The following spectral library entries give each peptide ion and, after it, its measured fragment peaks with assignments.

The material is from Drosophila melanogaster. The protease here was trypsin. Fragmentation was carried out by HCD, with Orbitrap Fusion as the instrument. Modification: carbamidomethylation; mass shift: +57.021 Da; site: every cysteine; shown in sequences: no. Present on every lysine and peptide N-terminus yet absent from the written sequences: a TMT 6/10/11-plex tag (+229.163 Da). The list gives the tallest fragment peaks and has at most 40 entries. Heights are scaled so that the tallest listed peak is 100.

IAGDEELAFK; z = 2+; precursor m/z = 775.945
120.081 | 4 (immonium F)
136.075 | 3
173.149 | 4
176.159 | 7
186.153 | 4
188.159 | 8
227.960 | 3
230.170 | 100 (cleaved tag)
315.259 | 27 (a_1)
343.254 | 32 (b_1)
376.275 | 28 (y_1)
414.291 | 14 (b_2)
471.313 | 4 (b_3)
502.176 | 3
523.344 | 27 (y_2)
586.339 | 32 (b_4)
594.381 | 26 (y_3)
615.261 | 4
686.297 | 3
687.385 | 5 (a_5)
707.464 | 15 (y_4)
715.382 | 13 (b_5)
816.429 | 11 (a_6)
836.506 | 8 (y_5)
844.424 | 37 (b_6)
929.513 | 8 (a_7)
947.538 | 3 (y_6-H2O)
957.508 | 27 (b_7)
965.549 | 13 (y_6)
1028.544 | 23 (b_8)
1080.570 | 3 (y_7)
1137.598 | 9 (y_8)
1175.611 | 7 (b_9)
1193.625 | 3
1208.634 | 23 (y_9)
1321.719 | 7
1374.750 | 3
1392.754 | 26
1395.763 | 10
1396.761 | 13
Confidence: near certain, 99%

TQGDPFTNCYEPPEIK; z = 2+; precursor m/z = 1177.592
132.769 | 4
136.076 | 7 (immonium Y)
176.159 | 5
188.159 | 7
227.964 | 14
230.170 | 36 (cleaved tag)
252.531 | 4
260.582 | 5
274.928 | 5
281.458 | 4
303.222 | 5 (a_1)
331.217 | 13 (b_1)
376.274 | 28 (y_1)
418.132 | 5
459.275 | 15 (b_2)
489.330 | 4
489.359 | 23 (y_2)
559.340 | 10
618.402 | 7 (y_3)
631.324 | 88 (b_4)
654.382 | 5
698.361 | 5
715.454 | 22 (y_4)
812.506 | 100 (y_5)
875.443 | 11 (b_6)
923.539 | 7 (y_6-H2O)
941.551 | 9 (y_6)
992.578 | 5
1222.567 | 6 (a_9)
1250.563 | 8 (b_9)
1251.572 | 8 (b_9 isotope)
1386.636 | 7
1542.668 | 8 (b_11)
1543.673 | 11 (b_11 isotope)
1556.112 | 7
1724.848 | 5
2063.272 | 5
2168.612 | 5
2239.880 | 8
Confidence: near certain, 99%

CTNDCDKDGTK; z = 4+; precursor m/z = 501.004
110.071 | 18
119.421 | 15
119.612 | 17
150.018 | 15
204.258 | 16
205.699 | 17
227.955 | 32
227.964 | 30
230.169 | 100 (cleaved tag)
253.422 | 15
297.597 | 16
305.040 | 16
343.809 | 14
356.945 | 15
376.276 | 40 (y_1)
390.200 | 34 (b_1)
392.253 | 16
458.739 | 16
491.250 | 22 (b_2)
494.813 | 20 (y_5-H2O 2+)
534.344 | 28 (y_3)
720.317 | 28 (b_4)
1385.261 | 18
Confidence: near certain, 99%

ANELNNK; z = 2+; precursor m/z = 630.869
173.149 | 4
176.159 | 5
186.153 | 5
188.159 | 8
230.170 | 100 (cleaved tag)
244.092 | 3 (internal NE)
273.212 | 14 (a_1)
301.207 | 17 (b_1)
318.233 | 3
330.270 | 3
376.275 | 17 (y_1)
387.255 | 4 (a_2)
415.249 | 16 (b_2)
473.292 | 4 (y_2-NH3)
490.318 | 16 (y_2)
516.297 | 20 (a_3)
544.292 | 40 (b_3)
587.335 | 5 (y_3-NH3)
604.361 | 23 (y_3)
621.863 | 3 (parent-H2O 2+)
622.355 | 16 (parent-NH3 2+)
657.376 | 21 (b_4)
674.402 | 3
717.445 | 17 (y_4)
743.424 | 4 (a_5)
771.419 | 17 (b_5)
846.487 | 7 (y_5)
857.467 | 3 (a_6)
885.461 | 11 (b_6)
886.445 | 12
903.472 | 16
943.504 | 5 (y_6-NH3)
960.530 | 15 (y_6)
1014.542 | 3
1031.567 | 13
1084.592 | 3
1085.579 | 16
1088.588 | 10
1102.604 | 50
1105.613 | 29
Confidence: near certain, 99%